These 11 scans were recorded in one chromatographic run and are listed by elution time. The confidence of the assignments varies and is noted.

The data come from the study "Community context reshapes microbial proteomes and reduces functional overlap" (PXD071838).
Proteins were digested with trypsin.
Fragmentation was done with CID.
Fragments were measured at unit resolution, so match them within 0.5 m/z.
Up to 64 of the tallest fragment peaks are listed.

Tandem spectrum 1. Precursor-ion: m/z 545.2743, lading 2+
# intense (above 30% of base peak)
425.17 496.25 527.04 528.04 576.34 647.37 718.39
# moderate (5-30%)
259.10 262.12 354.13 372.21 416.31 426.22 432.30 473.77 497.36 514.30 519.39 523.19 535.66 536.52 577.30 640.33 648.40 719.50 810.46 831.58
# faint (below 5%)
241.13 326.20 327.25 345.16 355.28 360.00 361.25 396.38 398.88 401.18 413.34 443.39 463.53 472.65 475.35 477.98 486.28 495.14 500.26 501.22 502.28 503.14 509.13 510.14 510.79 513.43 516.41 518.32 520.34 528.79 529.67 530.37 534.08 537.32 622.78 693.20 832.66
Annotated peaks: 262.12 [y2 +DK] | 361.25 [y3 +V] | 432.30 [y4 +A] | 519.39 [y5 +S] | 576.34 [y6 +G] | 647.37 [y7 +A] | 718.39 [y8 +A] | 831.58 [y9 +I] | 416.31 [y9^2] | 259.10 [b2 +EE] | 372.21 [b3 +I] | 443.39 [b4 +A] | 514.30 [b5 +A] | 241.13 [b2-H2O] | 354.13 [b3-H2O] | 425.17 [b4-H2O] | 496.25 [b5-H2O] | 640.33 [b7-H2O] | 810.46 [b9-H2O] | 536.52 [prec-H2O^2] | 355.28 [b3-H2O isotope] | 426.22 [b4-H2O isotope] | 497.36 [b5-H2O isotope] | 520.34 [y5 isotope] | 577.30 [y6 isotope] | 648.40 [y7 isotope] | 719.50 [y8 isotope] | 832.66 [y9 isotope]
Call: EEIAAGSAVDK, 99%
Precursor mass error: -0.8 ppm | Order not fixed by the main ion series: D10-K11

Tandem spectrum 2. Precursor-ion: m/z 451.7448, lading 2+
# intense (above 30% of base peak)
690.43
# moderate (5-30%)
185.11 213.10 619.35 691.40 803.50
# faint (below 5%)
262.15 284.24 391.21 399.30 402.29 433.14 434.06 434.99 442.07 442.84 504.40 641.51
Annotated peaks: 262.15 [y2 +DK] | 391.21 [y3 +E] | 504.40 [y4 +I] | 619.35 [y5 +D] | 690.43 [y6 +A] | 803.50 [y7 +L] | 213.10 [b2 +VL] | 284.24 [b3 +A] | 399.30 [b4 +D] | 641.51 [b6 +IE] | 185.11 [a2] | 691.40 [y6 isotope]
Call: VLADIEDK, 95%
Precursor mass error: -0.7 ppm | Order not fixed by the main ion series: D7-K8

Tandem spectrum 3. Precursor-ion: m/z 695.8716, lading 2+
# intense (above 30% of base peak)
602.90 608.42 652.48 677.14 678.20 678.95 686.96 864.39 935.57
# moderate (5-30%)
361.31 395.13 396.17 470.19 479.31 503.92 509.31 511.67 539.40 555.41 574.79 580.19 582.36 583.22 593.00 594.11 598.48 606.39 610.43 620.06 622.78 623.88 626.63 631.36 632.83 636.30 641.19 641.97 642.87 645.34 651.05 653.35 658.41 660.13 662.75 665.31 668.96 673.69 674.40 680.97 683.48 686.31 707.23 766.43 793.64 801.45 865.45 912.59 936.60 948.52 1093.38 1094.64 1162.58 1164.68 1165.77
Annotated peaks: 479.31 [y4] | 608.42 [y5 +E] | 793.64 [y7 +NA] | 864.39 [y8 +A] | 935.57 [y9 +A] | 503.92 [y10^2 +A] | 1164.68 [y12 +AS] | 598.48 [b7] | 912.59 [b10 +NAE] | 509.31 [b6-H2O] | 766.43 [b9-NH3] | 686.96 [prec-H2O^2] | 865.45 [y8 isotope] | 1165.77 [y12 isotope]
Call: LLASAAANAEFQGK, 99%
Precursor mass error: +2.5 ppm | Order not fixed by the main ion series: A3-S4, N8-A9, F11-K14

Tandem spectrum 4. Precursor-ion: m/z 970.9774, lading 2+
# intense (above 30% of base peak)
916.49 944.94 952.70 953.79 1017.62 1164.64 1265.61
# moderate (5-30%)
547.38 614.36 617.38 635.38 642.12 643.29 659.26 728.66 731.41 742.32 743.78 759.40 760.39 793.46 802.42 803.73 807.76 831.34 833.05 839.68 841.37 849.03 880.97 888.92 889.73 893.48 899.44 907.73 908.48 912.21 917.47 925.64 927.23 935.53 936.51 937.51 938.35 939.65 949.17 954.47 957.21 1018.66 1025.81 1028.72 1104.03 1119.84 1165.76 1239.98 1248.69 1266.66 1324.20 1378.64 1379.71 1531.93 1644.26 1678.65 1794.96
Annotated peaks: 617.38 [y6] | 731.41 [y7 +N] | 802.42 [y8 +A] | 916.49 [y9 +N] | 1017.62 [y10 +T] | 1164.64 [y11 +F] | 1265.61 [y12 +T] | 1378.64 [y13 +L] | 1794.96 [b17] | 899.44 [y9-NH3] | 1248.69 [y12-NH3] | 1531.93 [y15-H2O] | 659.26 [b6-NH3] | 759.40 [b7-H2O] | 760.39 [b7-NH3] | 917.47 [y9 isotope] | 1018.66 [y10 isotope] | 1165.76 [y11 isotope] | 1266.66 [y12 isotope]
Call: YNNGNLTFTNANGTNVVK, 99%
Precursor mass error: +0.7 ppm | Order not fixed by the main ion series: Y1-N5, G13-V17

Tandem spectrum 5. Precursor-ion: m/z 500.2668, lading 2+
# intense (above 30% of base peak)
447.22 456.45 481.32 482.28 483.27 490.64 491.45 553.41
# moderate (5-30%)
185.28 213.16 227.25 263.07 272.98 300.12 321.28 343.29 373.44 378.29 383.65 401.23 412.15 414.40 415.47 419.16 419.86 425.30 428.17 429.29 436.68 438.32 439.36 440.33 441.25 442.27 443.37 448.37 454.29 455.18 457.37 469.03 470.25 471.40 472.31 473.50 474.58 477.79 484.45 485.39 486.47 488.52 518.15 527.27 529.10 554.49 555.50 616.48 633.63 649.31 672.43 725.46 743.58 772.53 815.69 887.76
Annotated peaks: 343.29 [y3 +PAR] | 456.45 [y4 +L] | 553.41 [y5 +P] | 815.69 [y7 +DF] | 185.28 [b2 +SP] | 300.12 [b3 +D] | 447.22 [b4 +F] | 491.45 [prec-H2O^2] | 448.37 [b4 isotope] | 554.49 [y5 isotope]
Call: SPDFPLPAR, 65%

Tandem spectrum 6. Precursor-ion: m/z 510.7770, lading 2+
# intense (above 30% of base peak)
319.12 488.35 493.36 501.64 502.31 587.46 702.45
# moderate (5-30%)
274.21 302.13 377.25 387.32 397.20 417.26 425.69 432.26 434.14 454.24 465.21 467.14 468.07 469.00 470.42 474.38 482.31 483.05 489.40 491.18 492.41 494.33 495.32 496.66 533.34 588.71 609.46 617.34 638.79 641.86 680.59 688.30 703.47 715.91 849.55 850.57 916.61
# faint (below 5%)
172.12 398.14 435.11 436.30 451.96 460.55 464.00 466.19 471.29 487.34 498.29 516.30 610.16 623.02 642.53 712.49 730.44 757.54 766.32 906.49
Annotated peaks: 274.21 [y2 +VR] | 387.32 [y3 +I] | 488.35 [y4 +T] | 587.46 [y5 +V] | 702.45 [y6 +D] | 849.55 [y7 +F] | 906.49 [y8 +G] | 172.12 [b2 +NG] | 319.12 [b3 +F] | 434.14 [b4 +D] | 533.34 [b5 +V] | 470.42 [y4-H2O] | 302.13 [b3-NH3] | 417.26 [b4-NH3] | 516.30 [b5-NH3] | 617.34 [b6-NH3] | 730.44 [b7-NH3] | 501.64 [prec-H2O^2] | 435.11 [b4 isotope] | 489.40 [y4 isotope] | 703.47 [y6 isotope] | 850.57 [y7 isotope]
Call: NGFDVTIVR, 99%
Precursor mass error: -0.5 ppm | Order not fixed by the main ion series: V8-R9

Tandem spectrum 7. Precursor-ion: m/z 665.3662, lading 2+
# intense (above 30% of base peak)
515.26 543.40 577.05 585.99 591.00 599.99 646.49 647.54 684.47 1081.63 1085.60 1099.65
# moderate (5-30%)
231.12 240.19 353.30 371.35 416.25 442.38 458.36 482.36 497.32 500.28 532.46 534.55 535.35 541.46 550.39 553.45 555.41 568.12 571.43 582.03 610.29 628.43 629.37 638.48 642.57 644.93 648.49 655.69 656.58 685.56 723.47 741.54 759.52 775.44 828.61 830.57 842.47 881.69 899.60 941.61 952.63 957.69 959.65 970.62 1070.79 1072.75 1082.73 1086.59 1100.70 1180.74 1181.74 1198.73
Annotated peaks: 231.12 [y2 +VI] | 532.46 [y5 +TAE] | 646.49 [y7 +GG] | 759.52 [y8 +L] | 830.57 [y9 +A] | 959.65 [y10 +E] | 1072.75 [y11 +I] | 371.35 [b3 +EKI] | 500.28 [b4 +E] | 571.43 [b5 +A] | 684.47 [b6 +L] | 741.54 [b7 +G] | 899.60 [b9 +GT] | 970.62 [b10 +A] | 1099.65 [b11 +E] | 550.39 [b11^2] | 1198.73 [b12 +V] | 599.99 [b12^2] | 628.43 [y7-H2O] | 941.61 [y10-H2O] | 240.19 [b2-H2O] | 353.30 [b3-H2O] | 482.36 [b4-H2O] | 553.45 [b5-H2O] | 723.47 [b7-H2O] | 881.69 [b9-H2O] | 952.63 [b10-H2O] | 1081.63 [b11-H2O] | 1180.74 [b12-H2O] | 543.40 [a5] | 656.58 [prec-H2O^2] | 629.37 [y7-H2O isotope] | 685.56 [b6 isotope] | 1082.73 [b11-H2O isotope] | 1100.70 [b11 isotope] | 1181.74 [b12-H2O isotope]
Call: EKIEALGGTAEVI, 99%
Precursor mass error: -0.7 ppm | Order not fixed by the main ion series: E1-K2

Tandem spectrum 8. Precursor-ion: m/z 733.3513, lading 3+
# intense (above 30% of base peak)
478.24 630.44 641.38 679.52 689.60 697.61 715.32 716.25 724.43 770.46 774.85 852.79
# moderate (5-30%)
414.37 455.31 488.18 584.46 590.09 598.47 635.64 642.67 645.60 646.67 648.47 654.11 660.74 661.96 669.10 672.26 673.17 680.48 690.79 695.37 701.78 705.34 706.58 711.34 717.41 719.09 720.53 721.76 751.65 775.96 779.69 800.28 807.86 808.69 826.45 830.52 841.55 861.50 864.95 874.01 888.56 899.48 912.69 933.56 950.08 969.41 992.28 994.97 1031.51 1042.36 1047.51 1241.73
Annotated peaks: 478.24 [y4] | 641.38 [y5 +Y] | 770.46 [y6 +E] | 751.65 [y14^2] | 584.46 [b5] | 697.61 [b6 +L] | 715.32 [b14^2] | 779.69 [b15^2 +E] | 679.52 [y12^2 or b13^2] | 841.55 [b8 or y7]
Call: NEINILGSVTNDSAEYGM[Oxidation]VR, 90%
Precursor mass error: -0.0 ppm | Order not fixed by the main ion series: N1-I5, G7-A14, G17-R20

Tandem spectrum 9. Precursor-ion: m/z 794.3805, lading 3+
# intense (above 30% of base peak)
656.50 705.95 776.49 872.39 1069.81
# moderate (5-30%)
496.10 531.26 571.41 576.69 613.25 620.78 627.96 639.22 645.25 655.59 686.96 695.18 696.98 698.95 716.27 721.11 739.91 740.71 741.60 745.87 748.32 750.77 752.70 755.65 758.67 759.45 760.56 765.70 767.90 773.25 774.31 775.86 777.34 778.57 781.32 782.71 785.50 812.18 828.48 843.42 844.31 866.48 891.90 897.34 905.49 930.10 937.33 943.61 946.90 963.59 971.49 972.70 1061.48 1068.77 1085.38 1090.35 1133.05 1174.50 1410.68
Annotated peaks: 645.25 [y6] | 759.45 [y7 +N] | 872.39 [y8 +I] | 971.49 [y9 +V] | 571.41 [y11^2 +AV] | 1061.48 [y19^2] | 620.78 [b11^2] | 656.50 [b12^2 +A] | 1410.68 [b13 +V] | 705.95 [b13^2] | 755.65 [b14^2 +V] | 812.18 [b15^2 +I] | 1069.81 [b20^2] | 696.98 [b13-H2O^2] | 760.56 [y7 isotope]
Call: DGSYIKFDENAAVVINDDGNPK, 90%
Precursor mass error: +0.6 ppm | Order not fixed by the main ion series: D1-S3, Y4-A11, D17-N20, P21-K22

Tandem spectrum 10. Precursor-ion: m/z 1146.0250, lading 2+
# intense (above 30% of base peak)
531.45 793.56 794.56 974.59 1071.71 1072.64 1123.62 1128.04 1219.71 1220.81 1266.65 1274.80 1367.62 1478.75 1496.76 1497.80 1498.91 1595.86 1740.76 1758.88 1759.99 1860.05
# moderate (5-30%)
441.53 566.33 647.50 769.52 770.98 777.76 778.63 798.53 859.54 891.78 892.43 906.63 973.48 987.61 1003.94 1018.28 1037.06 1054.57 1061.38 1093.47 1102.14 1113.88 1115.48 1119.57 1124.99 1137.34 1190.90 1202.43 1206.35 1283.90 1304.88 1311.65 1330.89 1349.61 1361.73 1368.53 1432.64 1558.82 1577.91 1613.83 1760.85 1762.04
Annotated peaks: 859.54 [y7] | 974.59 [y8 +D] | 1266.65 [y10 +EY] | 1367.62 [y11 +T] | 1496.76 [y12 +E] | 1595.86 [y13 +V] | 798.53 [y13^2] | 1758.88 [y14 +Y] | 1860.05 [y15 +T] | 1432.64 [b12] | 1119.57 [y9-H2O] | 906.63 [b8-H2O] | 1577.91 [y13-H2O or b13-H2O] | 1137.34 [prec-H2O^2] | 1368.53 [y11 isotope] | 1497.80 [y12 isotope] | 1759.99 [y14 isotope]
Call: INGFTYVETEYDYYTGEVK, 99%
Precursor mass error: +1.6 ppm | Order not fixed by the main ion series: I1-F4, E10-Y11, Y13-K19

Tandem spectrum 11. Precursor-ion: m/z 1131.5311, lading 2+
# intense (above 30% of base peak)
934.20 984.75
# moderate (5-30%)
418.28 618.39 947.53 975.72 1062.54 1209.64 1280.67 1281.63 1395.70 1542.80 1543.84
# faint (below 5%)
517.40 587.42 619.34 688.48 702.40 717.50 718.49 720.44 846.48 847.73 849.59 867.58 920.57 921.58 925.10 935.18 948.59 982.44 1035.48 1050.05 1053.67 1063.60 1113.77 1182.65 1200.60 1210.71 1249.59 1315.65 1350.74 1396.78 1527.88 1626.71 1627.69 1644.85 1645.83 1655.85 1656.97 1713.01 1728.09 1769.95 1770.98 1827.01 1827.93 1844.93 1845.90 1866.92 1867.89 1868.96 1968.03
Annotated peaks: 418.28 [y3 +WGR] | 517.40 [y4 +V] | 618.39 [y5 +T] | 717.50 [y6 +V] | 846.48 [y7 +E] | 947.53 [y8 +T] | 1062.54 [y9 +D] | 1209.64 [y10 +F] | 1280.67 [y11 +A] | 1395.70 [y12 +D] | 1542.80 [y13 +F] | 1769.95 [y16 +GGI] | 1866.92 [y17 +P] | 934.20 [y17^2] | 984.75 [y18^2 +T] | 982.44 [b9] | 1200.60 [b11 +AF] | 1315.65 [b12 +D] | 1644.85 [b15 +TEV] | 1844.93 [b17 +TV] | 925.10 [y17-H2O^2] | 975.72 [y18-H2O^2] | 702.40 [b7-H2O] | 1035.48 [b10-H2O] | 1626.71 [b15-H2O] | 1827.01 [b17-H2O] | 619.34 [y5 isotope] | 718.49 [y6 isotope] | 948.59 [y8 isotope] | 1063.60 [y9 isotope] | 1210.71 [y10 isotope] | 1281.63 [y11 isotope] | 1396.78 [y12 isotope] | 1543.84 [y13 isotope] | 1627.69 [b15-H2O isotope] | 1645.83 [b15 isotope] | 1770.98 [y16 isotope] | 1827.93 [b17-H2O isotope] | 1845.90 [b17 isotope] | 1867.89 [y17 isotope]
Call: YMTPGGIFDAFDTEVTVWGR, 99%
Precursor mass error: +0.6 ppm | Order not fixed by the main ion series: Y1-M2, G5-I7, W18-R20